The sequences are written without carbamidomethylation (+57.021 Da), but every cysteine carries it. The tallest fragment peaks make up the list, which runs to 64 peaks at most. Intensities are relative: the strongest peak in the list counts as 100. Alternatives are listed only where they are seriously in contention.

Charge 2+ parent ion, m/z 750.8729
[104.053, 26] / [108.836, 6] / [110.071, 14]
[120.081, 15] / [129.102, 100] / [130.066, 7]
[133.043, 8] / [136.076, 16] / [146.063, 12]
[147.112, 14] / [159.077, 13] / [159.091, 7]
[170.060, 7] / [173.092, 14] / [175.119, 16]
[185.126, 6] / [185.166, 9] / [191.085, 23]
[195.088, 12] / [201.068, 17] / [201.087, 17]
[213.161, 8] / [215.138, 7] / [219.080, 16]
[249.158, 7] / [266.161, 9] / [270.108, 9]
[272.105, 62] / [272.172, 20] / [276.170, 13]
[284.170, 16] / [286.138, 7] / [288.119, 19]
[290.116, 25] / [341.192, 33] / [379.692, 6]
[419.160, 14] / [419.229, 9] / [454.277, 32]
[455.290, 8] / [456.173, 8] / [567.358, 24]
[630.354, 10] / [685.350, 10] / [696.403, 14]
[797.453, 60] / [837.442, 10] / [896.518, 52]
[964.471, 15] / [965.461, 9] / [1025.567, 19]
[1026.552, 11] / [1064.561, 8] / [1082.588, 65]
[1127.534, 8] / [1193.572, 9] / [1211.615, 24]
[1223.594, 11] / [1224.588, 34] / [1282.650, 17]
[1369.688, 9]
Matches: {"MSAEGEVTEILGHK": "99%"}
Modifications: none
Chemical formula: C63H105N17O23S
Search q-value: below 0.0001
Protein match: Ribonuclease R (rnr, A0ABM5M0Y5)
Taxon: Bacillus atrophaeus
Measured neutral mass: 1499.731 Da
Order taken from the database: none
Assignments: 129.102 [y(1)-H2O+] | 1082.588 [y(10)+] | 272.105 [b(3)-H2O+] | 797.453 [y(7)+] | 896.518 [y(8)+] | 341.192 [y(3)+] | 454.277 [y(4)+] | 104.053 [M immonium] | 290.116 [b(3)+] | 567.358 [y(5)+] | 1211.615 [y(11)+] | 191.085 [a(2)+] | 288.119 [int(SAE)] | 1025.567 [y(9)+] | 201.087 [int(AE)] | 201.068 [b(2)-H2O+] | 1282.650 [y(12)+] | 219.080 [b(2)+] | 284.170 [y(2)+] | 147.112 [y(1)+] | 419.160 [b(4)+] | 110.071 [H immonium] | 173.092 [int(AE-CO)] | 696.403 [y(6)+] | 159.077 [int(SA)] | 195.088 [int(GH)] | 685.350 [y(13)++] | 1369.688 [y(13)+] | 270.108 [int(SAE-H2O)] | 266.161 [y(2)-H2O+] | 1064.561 [y(10)-H2O+] | 286.138 [int(GEV)]

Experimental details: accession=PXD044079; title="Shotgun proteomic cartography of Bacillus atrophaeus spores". The sample is from Bacillus atrophaeus ATCC 9372. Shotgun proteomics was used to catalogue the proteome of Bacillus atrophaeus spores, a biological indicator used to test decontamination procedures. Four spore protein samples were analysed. Conditions of this sample: strain: ATCC 9372; material: spores; extract: SDS-PAGE single band, trypsin digest. Proteins were cut into peptides with trypsin. Recorded on Q Exactive HF.